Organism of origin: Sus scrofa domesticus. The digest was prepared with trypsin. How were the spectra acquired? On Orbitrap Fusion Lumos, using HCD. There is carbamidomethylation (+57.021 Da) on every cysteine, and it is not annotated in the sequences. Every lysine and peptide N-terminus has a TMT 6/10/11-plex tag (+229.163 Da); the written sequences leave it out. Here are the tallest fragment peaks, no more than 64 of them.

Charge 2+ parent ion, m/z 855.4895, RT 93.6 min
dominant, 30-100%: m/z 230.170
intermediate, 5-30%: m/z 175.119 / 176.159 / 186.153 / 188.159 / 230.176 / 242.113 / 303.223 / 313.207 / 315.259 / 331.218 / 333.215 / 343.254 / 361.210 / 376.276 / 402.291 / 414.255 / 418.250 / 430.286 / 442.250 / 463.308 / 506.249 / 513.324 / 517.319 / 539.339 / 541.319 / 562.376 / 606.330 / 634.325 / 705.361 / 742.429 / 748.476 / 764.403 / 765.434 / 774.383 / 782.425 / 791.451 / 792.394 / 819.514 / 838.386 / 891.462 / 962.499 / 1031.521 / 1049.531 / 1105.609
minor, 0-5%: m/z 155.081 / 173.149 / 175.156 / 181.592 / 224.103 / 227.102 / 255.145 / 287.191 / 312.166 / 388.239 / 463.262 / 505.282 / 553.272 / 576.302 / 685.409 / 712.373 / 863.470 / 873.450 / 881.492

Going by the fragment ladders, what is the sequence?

The precursor appears at m/z 855.4895 with charge 2+; its neutral mass is 1708.964 Da.

y series | from C-terminus | start H2O + H+ (19.018):
y1 376.276: +357.258 = K(+229.16)
y2 463.308: +87.032 = S
y3 562.376: +99.068 = V
y5 748.476: +186.100 = possibly S + V
y6 819.514: +71.038 = A
Remaining mass between the last y ion and MH+: 890.46 = a gap (residues unknown)

b series read N-terminus first; origin at a proton (1.007):
b1 331.218: +330.211 = T with the terminal +229.16
b2 418.250: +87.032 = S
b3 505.282: +87.032 = S
b4 634.325: +129.043 = E
b5 705.361: +71.036 = A
b6 792.394: +87.033 = S
b7 891.462: +99.068 = V
b8 962.499: +71.037 = A
b9 1049.531: +87.032 = S

Between the cleavages of b 1049.531 and y 562.376, by the precursor mass: 99.07 = V

Record: peptide TSSEASVASVVSK, matched; mass 1708.961 Da, calculated.

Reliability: near certain, 99%
Ions assigned: 376.276 y1, 463.308 y2, 562.376 y3, 748.476 y5, 819.514 y6, 331.218 b1, 418.250 b2, 505.282 b3, 634.325 b4, 705.361 b5, 792.394 b6, 891.462 b7, 962.499 b8, 1049.531 b9, 774.383 b6-H2O, 873.450 b7-H2O, 1031.521 b9-H2O, 303.223 a1, 606.330 a4, 764.403 a6, 863.470 a7, 230.170 cleaved tag